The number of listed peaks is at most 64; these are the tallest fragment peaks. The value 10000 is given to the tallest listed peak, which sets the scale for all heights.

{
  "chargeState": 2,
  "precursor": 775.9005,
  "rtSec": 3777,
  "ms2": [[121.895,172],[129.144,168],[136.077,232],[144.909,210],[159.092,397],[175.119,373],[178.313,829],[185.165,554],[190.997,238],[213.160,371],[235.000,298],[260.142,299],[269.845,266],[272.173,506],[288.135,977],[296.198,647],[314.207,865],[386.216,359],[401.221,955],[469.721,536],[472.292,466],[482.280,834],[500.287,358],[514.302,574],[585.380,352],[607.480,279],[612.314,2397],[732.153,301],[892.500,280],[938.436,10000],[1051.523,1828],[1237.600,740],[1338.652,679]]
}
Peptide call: LVTWLPNDPENPR [secure]
Chemical formula: C70H107N19O21; Error: -1.6 ppm; Matched intensity: 85%; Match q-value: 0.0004; Measured neutral mass: 1549.786 Da; Order not shown by the fragments: L1-V2, P6-D8, P9-E10
Identified fragments: y1 175.12, y2 272.17, y3 386.22, y5 612.31, y8 938.44, y8^2+ 469.72, y9 1051.52, y10 1237.60, y11 1338.65, b2 213.16, b3 314.21, b4 500.29, b3-H2O 296.20, b4-H2O 482.28, a2 185.17, a4 472.29, int TW-CO 260.14, int TW 288.14, int TWL 401.22, Imm-W 159.09

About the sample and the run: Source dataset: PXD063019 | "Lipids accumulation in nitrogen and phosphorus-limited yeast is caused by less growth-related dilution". Organisms in this study: Yarrowia lipolytica and Rhodotorula toruloides. The sample: strain: IFO0880; material: cells; method: label-free data-dependent acquisition, Orbitrap Fusion Lumos. Enzymatic digestion was performed using trypsin. For these spectra the fragmentation method was HCD.